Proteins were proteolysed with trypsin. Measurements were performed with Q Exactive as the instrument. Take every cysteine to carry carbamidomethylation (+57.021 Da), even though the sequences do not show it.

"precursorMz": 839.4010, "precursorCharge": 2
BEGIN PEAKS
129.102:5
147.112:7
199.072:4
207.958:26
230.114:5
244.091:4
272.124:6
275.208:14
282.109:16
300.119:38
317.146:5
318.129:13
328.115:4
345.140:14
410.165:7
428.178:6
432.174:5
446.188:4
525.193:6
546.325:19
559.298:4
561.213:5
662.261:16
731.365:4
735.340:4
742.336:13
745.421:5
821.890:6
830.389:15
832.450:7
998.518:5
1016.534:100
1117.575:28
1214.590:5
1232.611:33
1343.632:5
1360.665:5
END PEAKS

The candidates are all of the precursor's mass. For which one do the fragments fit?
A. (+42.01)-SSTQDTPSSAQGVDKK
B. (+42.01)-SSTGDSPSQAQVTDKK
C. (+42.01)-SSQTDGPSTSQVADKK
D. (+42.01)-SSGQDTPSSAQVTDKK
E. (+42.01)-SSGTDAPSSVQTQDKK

Option A. Series b and y, matched ions: 15 for A, 5 for B, 9 for C, 3 for D and 6 for E.

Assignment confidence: high
What each peak is:
  1016.534 y10
  300.119 b3-H2O
  1232.611 y12
  1117.575 y11
  546.325 y5
  662.261 b6
  830.389 p-H2O^2+
  345.140 TQD internal
  275.208 y2
  318.129 b3
  832.450 y8
  147.112 y1
  428.178 b4-H2O
  272.124 PSS internal
  317.146 STQ internal
  129.102 y1-H2O
  432.174 STQD internal
  230.114 TQ internal
  1360.665 y13
  561.213 b5
  998.518 y10-H2O
  1343.632 y13-NH3
  1214.590 y12-H2O
  745.421 y7
  731.365 y14^2+
  244.091 QD internal
  559.298 y11^2+
  446.188 b4
  199.072 b2-H2O